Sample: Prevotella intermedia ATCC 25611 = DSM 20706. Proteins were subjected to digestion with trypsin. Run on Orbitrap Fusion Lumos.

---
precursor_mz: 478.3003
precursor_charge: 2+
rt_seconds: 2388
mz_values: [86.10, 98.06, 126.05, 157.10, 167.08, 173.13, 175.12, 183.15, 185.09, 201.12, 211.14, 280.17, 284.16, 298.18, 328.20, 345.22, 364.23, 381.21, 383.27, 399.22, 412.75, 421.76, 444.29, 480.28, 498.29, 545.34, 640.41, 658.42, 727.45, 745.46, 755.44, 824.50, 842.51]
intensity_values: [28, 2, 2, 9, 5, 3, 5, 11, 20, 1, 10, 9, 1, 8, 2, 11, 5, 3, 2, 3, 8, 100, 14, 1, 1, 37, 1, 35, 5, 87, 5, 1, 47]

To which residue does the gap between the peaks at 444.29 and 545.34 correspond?
A residue mass of 101.05, that of threonine (T), matches the observed gap of 101.05.

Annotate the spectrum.
immonium L/I 86.10, internal-VG 157.10, internal-PS-18 167.08, internal-SL-28 173.13, y1 175.12, a2 183.15, internal-PS 185.09, internal-SL 201.12, b2 211.14, b3-18 280.17, b3 298.18, y3-17 328.20, y3 345.22, y7-18(2+) 364.23, internal-PSLT 399.22, y8-18(2+) 412.75, y8(2+) 421.76, y4 444.29, internal-PSLTV 498.29, y5 545.34, y6-18 640.41, y6 658.42, y7-18 727.45, y7 745.46, y8-18 824.50, y8 842.51

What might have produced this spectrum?
IPSLTVGLR (confidence 0.99)

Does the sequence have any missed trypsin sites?
Zero missed sites.

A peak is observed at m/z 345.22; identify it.
The peak at m/z 345.22 is y3: the last 3 residues (GLR), charge 1+.